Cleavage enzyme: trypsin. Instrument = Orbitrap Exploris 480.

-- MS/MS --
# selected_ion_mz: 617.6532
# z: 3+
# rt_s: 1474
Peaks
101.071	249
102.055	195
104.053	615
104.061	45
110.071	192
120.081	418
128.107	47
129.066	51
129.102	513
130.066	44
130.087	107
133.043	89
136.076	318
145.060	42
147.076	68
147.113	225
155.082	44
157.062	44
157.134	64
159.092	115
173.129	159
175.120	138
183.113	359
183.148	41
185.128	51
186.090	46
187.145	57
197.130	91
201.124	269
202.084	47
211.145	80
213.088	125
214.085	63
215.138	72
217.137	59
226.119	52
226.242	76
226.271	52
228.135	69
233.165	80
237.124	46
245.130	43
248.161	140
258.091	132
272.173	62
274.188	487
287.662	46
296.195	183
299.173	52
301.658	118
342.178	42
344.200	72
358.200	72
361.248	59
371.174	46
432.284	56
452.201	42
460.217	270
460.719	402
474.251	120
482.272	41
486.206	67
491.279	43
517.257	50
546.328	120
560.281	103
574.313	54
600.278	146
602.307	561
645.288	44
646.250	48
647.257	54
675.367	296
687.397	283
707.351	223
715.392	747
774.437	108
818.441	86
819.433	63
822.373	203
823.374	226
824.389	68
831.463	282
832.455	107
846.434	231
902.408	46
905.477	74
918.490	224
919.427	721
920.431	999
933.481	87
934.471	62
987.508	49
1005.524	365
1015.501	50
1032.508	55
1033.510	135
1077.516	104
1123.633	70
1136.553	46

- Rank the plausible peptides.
  SRVMQLMSSGVENALTK
Probability: 99%
Not ruled out: none

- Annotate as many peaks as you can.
  147.113 = y1 +K | 248.161 = y2 +T | 361.248 = y3 +L | 432.284 = y4 +A | 546.328 = y5 +N | 675.367 = y6 +E | 774.437 = y7 +V | 831.463 = y8 +G | 918.490 = y9 +S | 1005.524 = y10 +S | 1136.553 = y11 +M | 474.251 = b4 | 602.307 = b5 +Q | 301.658 = b5^2 | 715.392 = b6 +L | 358.200 = b6^2 | 846.434 = b7 +M | 933.481 = b8 +S | 1077.516 = b10 +SG | 129.102 = y1-H2O | 130.087 = y1-NH3 | 987.508 = y10-H2O | 560.281 = y11-NH3^2 | 574.313 = a5 | 687.397 = a6 | 818.441 = a7 | 905.477 = a8 | 299.173 = int NAL | 101.071 = imm. Q | 102.055 = imm. E | 104.053 = imm. M

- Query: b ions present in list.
  b4, b5, b6, b7, b8 and b10.